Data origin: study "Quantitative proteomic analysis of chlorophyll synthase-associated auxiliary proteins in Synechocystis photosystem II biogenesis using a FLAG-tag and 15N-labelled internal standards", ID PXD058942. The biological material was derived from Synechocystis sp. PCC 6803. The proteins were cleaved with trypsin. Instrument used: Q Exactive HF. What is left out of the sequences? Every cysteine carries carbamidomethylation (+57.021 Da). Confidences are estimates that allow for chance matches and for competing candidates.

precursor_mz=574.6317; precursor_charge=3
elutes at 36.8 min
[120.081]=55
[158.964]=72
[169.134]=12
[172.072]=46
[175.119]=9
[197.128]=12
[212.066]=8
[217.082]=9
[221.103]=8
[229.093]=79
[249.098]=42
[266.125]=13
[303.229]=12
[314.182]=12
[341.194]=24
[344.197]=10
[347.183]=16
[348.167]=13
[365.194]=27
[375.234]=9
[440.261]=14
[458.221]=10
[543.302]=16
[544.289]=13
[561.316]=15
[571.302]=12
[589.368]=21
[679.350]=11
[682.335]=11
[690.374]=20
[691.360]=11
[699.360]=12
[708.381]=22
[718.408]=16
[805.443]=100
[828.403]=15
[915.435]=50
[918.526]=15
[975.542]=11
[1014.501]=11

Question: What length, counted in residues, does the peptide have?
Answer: 15 amino acid residues.

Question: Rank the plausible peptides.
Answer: QHVPVFVSEQMVGHK
Match confidence: firm, 99%

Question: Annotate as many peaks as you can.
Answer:
120.081 imm(F)
169.134 int VP-CO
197.128 int VP
217.082 int SE
249.098 b2-NH3
266.125 b2
341.194 y3
344.197 int PVF
347.183 b3-H2O
348.167 b3-NH3
365.194 b3
440.261 y4
458.221 y8^2
543.302 b5-H2O
544.289 b5-NH3
561.316 b5
571.302 y5
679.350 y12^2
682.335 y6-NH3
690.374 b6-H2O
699.360 y6
708.381 b6
828.403 y7
915.435 y8
1014.501 y9
Another precursor seems to contribute: NGGISETITVR, 2+, precursor 573.81. Ions: b2 172.072, y1 175.119, b3 229.093, y3 375.234, y5 589.368, y6 718.408, y7 805.443, y8 918.526, y9 975.542